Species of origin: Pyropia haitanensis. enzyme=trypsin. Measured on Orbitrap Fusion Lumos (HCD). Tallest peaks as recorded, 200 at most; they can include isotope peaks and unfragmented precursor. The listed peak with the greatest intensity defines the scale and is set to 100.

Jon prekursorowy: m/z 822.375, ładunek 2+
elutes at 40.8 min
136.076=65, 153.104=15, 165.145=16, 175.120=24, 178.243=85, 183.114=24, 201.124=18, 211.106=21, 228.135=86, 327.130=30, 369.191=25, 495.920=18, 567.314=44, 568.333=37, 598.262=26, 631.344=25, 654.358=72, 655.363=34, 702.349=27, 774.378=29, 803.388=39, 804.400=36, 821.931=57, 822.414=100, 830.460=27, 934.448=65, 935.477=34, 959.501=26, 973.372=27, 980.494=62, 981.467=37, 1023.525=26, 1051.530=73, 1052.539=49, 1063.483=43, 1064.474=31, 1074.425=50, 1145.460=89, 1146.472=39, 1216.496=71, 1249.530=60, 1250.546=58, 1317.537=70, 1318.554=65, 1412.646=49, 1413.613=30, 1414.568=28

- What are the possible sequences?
  LNVTAATMEDMYER
Probability correct: 0.99

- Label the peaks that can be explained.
  136.076 is Y immonium, 175.120 is y1, 211.106 is b2-NH3, 228.135 is b2, 598.262 is y4, 654.358 is b7-NH3, 655.363 is b7-NH3 iso1, 973.372 is y7, 1074.425 is y8, 1145.460 is y9, 1146.472 is y9 iso1, 1216.496 is y10, 1317.537 is y11

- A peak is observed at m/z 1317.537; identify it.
  Peak at m/z 1317.537, assigned y11: the last 11 residues (TAATMEDMYER), charge 1+.

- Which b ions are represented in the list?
  b2.